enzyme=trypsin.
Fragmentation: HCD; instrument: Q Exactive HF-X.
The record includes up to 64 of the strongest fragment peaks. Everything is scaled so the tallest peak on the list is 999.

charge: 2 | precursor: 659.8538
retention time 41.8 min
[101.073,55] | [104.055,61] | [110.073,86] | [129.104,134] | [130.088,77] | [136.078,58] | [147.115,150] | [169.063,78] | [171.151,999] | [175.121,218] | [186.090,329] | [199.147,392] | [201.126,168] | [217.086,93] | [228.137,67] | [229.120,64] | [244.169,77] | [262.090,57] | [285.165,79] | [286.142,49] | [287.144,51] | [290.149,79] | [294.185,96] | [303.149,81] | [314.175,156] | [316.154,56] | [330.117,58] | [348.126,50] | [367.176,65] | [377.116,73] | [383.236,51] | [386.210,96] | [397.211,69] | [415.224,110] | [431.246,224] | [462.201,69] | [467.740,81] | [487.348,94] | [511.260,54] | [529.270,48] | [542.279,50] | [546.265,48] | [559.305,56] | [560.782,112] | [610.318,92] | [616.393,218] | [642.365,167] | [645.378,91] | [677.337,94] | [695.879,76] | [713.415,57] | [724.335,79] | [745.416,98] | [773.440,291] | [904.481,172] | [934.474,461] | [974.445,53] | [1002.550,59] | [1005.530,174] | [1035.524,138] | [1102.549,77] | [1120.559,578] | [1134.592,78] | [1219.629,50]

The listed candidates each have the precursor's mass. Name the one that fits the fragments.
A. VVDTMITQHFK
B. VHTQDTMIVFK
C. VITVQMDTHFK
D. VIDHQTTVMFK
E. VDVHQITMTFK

A, i.e. VVDTMITQHFK. Matching b and y ions: 15 for A, 4 for B, 5 for C, 4 for D and 8 for E.

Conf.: 0.99
Marked peaks: a2 = 171.151 | y9 = 1120.559 | b2 = 199.147 | y6 = 773.440 | y3 = 431.246 | y8 = 1005.530 | y7 = 904.481 | b3 = 314.175 | y1 = 147.115 | y1-H2O = 129.104 | y9^2+ = 560.782 | b4 = 415.224 | y2 = 294.185 | int DT = 217.086 | y10^2+ = 610.318 | Imm-H = 110.073 | y9-H2O = 1102.549 | y1-NH3 = 130.088 | b4-H2O = 397.211 | int TQH = 367.176 | Imm-M = 104.055 | int DTM-H2O = 330.117 | y4 = 559.305 | int VDT = 316.154 | Imm-Q = 101.073 | y4-NH3 = 542.279 | int DTM = 348.126 | y10 = 1219.629 | b5 = 546.265